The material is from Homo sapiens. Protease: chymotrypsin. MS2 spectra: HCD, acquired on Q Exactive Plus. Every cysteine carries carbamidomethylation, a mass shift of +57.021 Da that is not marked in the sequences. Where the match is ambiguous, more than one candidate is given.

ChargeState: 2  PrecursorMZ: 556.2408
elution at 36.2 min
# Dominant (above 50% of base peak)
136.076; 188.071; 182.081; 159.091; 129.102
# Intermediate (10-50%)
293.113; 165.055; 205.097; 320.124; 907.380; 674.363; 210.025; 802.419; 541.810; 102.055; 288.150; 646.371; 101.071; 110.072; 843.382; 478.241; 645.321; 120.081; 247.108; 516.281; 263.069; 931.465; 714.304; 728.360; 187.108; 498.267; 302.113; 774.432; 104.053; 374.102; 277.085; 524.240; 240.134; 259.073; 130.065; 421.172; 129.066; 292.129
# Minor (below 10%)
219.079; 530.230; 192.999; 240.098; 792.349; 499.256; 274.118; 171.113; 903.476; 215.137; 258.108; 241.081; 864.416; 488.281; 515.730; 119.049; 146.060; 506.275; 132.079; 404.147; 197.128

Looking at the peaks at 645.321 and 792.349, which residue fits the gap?
The two peaks differ by 147.028; this matches methionine (M) with oxidation, residue mass 147.035.

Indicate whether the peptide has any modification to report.
Yes - oxidation on M7.

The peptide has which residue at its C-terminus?
Tryptophan, written W.

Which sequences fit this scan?
KSNSVEM(+15.99)DW (high, 99%)

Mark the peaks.
159.09 → Imm-W
205.10 → y1
320.12 → y2
907.38 → b8
102.06 → Imm-E
843.38 → b8-64
645.32 → b6
516.28 → b5
728.36 → b7-64
498.27 → b5-18
302.11 → y2-18
104.05 → Imm-M
524.24 → parent-64^2
792.35 → b7
499.26 → b5-17
488.28 → a5

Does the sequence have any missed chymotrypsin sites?
No.

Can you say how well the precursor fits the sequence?
The calculated value is m/z 556.2399, and the resulting error is +1.7 ppm.

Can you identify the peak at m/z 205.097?
m/z 205.097: y1, the last residue (W), charge 1+.